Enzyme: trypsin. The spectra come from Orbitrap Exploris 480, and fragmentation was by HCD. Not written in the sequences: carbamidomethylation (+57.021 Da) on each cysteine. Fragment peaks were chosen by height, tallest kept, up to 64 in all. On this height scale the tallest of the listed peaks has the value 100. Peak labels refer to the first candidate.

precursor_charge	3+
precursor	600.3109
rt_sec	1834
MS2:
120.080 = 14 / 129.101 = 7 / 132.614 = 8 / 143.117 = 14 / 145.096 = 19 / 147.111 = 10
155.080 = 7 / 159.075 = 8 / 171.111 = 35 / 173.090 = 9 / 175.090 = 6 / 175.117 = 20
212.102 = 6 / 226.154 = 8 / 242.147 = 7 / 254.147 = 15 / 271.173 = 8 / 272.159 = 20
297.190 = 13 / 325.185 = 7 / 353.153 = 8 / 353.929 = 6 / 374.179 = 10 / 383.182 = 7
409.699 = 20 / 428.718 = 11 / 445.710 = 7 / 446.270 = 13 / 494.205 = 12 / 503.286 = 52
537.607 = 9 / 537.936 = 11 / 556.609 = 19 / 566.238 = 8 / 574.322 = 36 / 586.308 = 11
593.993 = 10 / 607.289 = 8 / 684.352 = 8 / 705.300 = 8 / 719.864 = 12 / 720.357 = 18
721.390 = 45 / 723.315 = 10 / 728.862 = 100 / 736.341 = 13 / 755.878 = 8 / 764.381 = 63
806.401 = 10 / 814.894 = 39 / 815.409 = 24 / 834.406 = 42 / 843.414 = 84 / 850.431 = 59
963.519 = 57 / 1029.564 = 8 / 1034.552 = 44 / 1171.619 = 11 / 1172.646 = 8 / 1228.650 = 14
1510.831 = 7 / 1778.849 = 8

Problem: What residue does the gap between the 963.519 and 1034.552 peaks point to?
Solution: It works out to 71.033, which fits alanine (A) (residue mass 71.037).

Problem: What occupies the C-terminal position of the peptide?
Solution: That is arginine (R).

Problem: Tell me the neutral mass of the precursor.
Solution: 1797.911 Da, the result of (m/z minus 1.00728) times 3.

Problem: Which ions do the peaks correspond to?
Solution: 175.117: y_1 +R; 446.270: y_4 +SAI; 503.286: y_5 +G; 574.322: y_6 +A; 721.390: y_7 +F; 850.431: y_8 +E; 963.519: y_9 +I; 1034.552: y_10 +A; 1171.619: y_11 +H; 586.308: y_11²⁺; 1228.650: y_12 +G; 728.862: y_15²⁺ +GGN; 764.381: y_16²⁺ +A; 814.894: y_17²⁺ +T; 843.414: y_18²⁺ +G; 171.111: b_2 +IG; 272.159: b_3 +T; 383.182: b_9²⁺; 271.173: y_2-NH3; 719.864: y_15-H2O²⁺; 720.357: y_15-NH3²⁺; 755.878: y_16-NH3²⁺; 806.401: y_17-NH3²⁺; 834.406: y_18-H2O²⁺; 254.147: b_3-H2O; 325.185: b_4-H2O; 374.179: b_9-H2O²⁺; 409.699: b_10-H2O²⁺; 143.117: a_2; 145.096: TA-CO internal; 155.080: TA-H2O internal; 159.075: GT internal; 173.090: TA internal; 120.080: Imm-F

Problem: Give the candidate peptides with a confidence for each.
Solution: IGTAGGNGHAIEFAGSAIR
Estimated probability: 0.99

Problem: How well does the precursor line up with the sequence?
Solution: Calculated m/z: 600.3113; error: -0.7 ppm.

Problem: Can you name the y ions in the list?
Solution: y1, y4, y5, y6, y7, y8, y9, y10, y11, y12, y15, y16, y17 and y18.